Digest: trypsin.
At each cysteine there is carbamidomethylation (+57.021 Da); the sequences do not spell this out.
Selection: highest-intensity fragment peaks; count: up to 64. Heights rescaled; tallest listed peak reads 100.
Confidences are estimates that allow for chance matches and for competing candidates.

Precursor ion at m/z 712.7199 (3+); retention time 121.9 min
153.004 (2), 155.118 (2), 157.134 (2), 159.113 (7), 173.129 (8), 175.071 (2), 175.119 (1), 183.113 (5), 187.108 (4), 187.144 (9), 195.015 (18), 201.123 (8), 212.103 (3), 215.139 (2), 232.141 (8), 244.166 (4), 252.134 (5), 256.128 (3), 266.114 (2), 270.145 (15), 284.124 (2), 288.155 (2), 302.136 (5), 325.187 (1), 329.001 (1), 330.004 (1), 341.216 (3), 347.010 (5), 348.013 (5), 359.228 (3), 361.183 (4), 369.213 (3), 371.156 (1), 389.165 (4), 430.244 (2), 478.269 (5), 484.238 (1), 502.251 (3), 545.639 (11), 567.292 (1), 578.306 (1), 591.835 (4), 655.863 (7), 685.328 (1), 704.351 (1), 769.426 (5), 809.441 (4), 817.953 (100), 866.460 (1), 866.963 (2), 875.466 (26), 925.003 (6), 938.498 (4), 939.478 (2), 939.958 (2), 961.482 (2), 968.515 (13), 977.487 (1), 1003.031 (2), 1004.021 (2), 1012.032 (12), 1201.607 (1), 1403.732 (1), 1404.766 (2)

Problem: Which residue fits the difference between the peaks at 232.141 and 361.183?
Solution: With a residue mass of 129.043, glutamate (E) matches the gap of 129.042.

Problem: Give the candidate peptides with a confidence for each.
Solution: LSSVDPNLQNIPVRLEEGR
Probability correct: 99%
Other candidates: none close

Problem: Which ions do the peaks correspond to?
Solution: int(SV-CO) (159.113), a2+ (173.129), int(SS) (175.071), y1+ (175.119), b2-H2O+ (183.113), int(SV) (187.108), b2+ (201.123), int(PN) (212.103), y2+ (232.141), b3-H2O+ (270.145), int(SVD-H2O) (284.124), b3+ (288.155), int(SVD) (302.136), int(PNL) (325.187), y3+ (361.183), b4-H2O+ (369.213), int(SSVD) (389.165), y8++ (478.269), b5-H2O+ (484.238), b5+ (502.251), int(PNLQN) (567.292), y10++ (591.835), y11++ (655.863), y13++ (769.426), y14-NH3++ (809.441), y14++ (817.953), y15-H2O++ (866.460), y15-H2O++ isotope (866.963), y15++ (875.466), y16++ (925.003), y8-NH3+ (938.498), y17++ (968.515), y18-H2O++ (1003.031), y18++ (1012.032)

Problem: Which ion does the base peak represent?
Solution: The ion y14++ accounts for m/z 817.953: the last 14 residues (PNLQNIPVRLEEGR), charge 2+.

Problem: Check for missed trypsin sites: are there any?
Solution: The sequence shows 1: after R14.

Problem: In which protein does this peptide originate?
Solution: DNA polymerase I (polA, A0AB74Q1J9), residues 616 to 634 (other genes whose proteins hold it: 2).